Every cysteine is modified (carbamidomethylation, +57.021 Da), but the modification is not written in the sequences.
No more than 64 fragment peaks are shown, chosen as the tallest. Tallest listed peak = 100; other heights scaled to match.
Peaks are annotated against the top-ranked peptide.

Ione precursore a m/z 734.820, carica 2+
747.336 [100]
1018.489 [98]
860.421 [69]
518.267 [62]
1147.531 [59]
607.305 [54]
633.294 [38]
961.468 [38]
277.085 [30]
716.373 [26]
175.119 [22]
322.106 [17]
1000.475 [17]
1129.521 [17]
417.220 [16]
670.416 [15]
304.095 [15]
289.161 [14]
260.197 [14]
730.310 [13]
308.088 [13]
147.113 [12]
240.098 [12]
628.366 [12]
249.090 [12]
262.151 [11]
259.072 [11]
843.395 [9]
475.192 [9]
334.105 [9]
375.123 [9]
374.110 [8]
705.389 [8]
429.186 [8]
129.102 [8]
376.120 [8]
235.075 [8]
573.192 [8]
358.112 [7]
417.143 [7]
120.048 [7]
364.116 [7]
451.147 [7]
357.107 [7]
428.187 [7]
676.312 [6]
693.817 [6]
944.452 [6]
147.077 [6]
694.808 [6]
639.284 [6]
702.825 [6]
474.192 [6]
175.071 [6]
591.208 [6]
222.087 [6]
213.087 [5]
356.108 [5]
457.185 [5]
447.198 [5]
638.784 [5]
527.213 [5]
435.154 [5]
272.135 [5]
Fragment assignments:
y(1)	175.119
y(2)	289.161
y(3)	417.220
y(4)	518.267
y(5)	633.294
y(6)	747.336
y(7)	860.421
y(8)	961.468
y(9)	1018.489
y(10)	1147.531
b(2)	175.071
b(3)	322.106
b(4)	451.147
y(2)-NH3	272.135
y(6)-NH3	730.310
y(7)-NH3	843.395
y(9)-H2O	1000.475
y(10)-H2O	1129.521
y(11)-H2O++	638.784
b(3)-H2O	304.095
b(6)-H2O	591.208
a(2)	147.077
int. SM[Oxidation]	235.075
int. M[Oxidation]E-CO	249.090
int. M[Oxidation]E-H2O	259.072
int. M[Oxidation]E	277.085
int. M[Oxidation]EG	334.105
int. SM[Oxidation]E	364.116
int. M[Oxidation]EGT	435.154
y(11)-H2O++ 13C	639.284
Best candidate: SSM[Oxidation]EGTLNDTQNR
Chance of being right: 99%
Modifications: oxidation on M3
Molecular formula: C55H93N19O26S
Calculated monoisotopic mass: 1467.6260 Da
Bond coverage: 11 of 12
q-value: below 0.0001
Source protein: Si:dkeyp-113d7.4 protein (krt1-19e, Q1JQ08)
Species: Danio rerio
Neutral mass: 1467.625 Da

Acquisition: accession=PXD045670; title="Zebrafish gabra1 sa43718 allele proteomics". Species: Danio rerio. Digestion: trypsin. The spectra were recorded on Q Exactive.